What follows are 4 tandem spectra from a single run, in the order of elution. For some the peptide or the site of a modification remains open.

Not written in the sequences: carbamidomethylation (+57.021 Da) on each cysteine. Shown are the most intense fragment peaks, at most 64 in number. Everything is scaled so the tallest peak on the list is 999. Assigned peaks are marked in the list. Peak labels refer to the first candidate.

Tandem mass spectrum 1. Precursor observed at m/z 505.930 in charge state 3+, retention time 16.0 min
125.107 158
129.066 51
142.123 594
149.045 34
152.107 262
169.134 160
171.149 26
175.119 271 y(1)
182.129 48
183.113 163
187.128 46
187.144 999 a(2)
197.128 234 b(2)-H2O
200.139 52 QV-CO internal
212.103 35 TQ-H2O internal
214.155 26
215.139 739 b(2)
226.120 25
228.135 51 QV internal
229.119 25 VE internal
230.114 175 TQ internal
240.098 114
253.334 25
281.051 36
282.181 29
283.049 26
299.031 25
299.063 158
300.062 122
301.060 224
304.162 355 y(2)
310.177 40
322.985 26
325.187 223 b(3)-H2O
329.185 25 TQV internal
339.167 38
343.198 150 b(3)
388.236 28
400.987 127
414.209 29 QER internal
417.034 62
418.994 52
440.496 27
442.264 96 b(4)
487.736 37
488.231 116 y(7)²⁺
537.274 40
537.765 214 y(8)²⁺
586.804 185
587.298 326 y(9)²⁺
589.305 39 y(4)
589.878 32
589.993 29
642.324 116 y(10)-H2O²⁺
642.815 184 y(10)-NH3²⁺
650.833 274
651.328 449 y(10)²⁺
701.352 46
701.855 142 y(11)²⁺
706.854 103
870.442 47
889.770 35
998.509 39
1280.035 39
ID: LTQVVEQERQ[Deamidated]ER
ID confidence: 50%
Competing matches: LTQVVEQ[Deamidated]ERQER (prob. 45%)
The peaks do not settle the modification site.

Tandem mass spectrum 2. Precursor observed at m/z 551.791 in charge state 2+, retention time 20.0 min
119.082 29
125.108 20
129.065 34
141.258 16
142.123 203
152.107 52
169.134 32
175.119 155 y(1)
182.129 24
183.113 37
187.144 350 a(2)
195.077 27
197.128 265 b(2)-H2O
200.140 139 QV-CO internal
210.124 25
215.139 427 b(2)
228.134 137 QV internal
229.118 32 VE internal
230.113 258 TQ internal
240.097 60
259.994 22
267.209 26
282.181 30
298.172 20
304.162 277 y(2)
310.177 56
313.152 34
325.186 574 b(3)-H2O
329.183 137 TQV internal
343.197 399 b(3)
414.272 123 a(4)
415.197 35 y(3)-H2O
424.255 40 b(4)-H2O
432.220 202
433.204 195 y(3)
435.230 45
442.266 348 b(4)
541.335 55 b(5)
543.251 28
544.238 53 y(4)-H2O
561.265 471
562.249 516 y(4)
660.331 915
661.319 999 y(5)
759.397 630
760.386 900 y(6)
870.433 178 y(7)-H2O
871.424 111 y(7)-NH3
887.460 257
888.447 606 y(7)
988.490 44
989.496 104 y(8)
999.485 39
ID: LTQVVEQ[Deamidated]ER
ID confidence: 98%
Molecular formula: C46H79N13O18
Backbone bonds with an ion: 8 of 8

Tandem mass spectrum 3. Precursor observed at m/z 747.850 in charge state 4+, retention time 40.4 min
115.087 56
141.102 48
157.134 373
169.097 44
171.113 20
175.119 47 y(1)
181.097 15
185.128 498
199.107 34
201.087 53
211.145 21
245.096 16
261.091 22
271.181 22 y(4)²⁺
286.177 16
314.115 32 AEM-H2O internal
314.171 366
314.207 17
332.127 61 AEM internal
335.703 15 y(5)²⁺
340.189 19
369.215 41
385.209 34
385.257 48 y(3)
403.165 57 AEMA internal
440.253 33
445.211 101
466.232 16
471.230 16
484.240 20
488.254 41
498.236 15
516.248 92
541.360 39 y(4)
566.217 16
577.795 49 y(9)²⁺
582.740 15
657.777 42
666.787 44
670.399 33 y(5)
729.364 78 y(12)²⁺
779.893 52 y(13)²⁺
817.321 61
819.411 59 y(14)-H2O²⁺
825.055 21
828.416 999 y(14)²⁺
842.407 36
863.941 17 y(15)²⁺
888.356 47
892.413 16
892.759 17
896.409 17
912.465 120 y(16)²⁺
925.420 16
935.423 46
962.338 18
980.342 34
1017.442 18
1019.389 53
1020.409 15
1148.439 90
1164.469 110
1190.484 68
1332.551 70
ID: [Carbamyl]-LAEMAWTTSMPAPTTTTPEEEERPLR
ID confidence: 90%
Molecular formula: C127H202N34O45S2
Backbone bonds with an ion: 10 of 25

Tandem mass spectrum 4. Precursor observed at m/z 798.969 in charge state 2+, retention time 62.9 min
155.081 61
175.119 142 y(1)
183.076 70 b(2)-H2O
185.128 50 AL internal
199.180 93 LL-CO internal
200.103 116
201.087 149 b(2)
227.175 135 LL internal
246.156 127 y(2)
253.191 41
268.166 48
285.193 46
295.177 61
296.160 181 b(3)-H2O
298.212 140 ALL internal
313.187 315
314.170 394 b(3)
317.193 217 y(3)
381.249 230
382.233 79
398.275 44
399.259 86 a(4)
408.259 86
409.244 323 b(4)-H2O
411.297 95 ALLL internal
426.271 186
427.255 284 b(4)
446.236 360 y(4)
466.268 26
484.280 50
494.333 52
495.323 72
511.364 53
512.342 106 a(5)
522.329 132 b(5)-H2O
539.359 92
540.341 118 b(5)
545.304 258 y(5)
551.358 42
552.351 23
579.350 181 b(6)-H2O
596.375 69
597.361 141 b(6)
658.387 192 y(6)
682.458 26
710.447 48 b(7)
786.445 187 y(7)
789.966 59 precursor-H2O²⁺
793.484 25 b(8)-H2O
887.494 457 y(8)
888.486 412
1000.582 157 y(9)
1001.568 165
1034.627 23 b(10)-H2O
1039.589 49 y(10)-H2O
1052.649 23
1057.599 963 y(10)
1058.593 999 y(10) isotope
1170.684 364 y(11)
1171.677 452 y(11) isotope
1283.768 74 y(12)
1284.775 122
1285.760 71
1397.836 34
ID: Q[Deamidated]ALLLGLTQLVEAAR
ID confidence: 99%
Molecular formula: C71H125N19O22
Backbone bonds with an ion: 13 of 14

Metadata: Source species: Homo sapiens. enzyme=trypsin. The peptide ions were fragmented by HCD.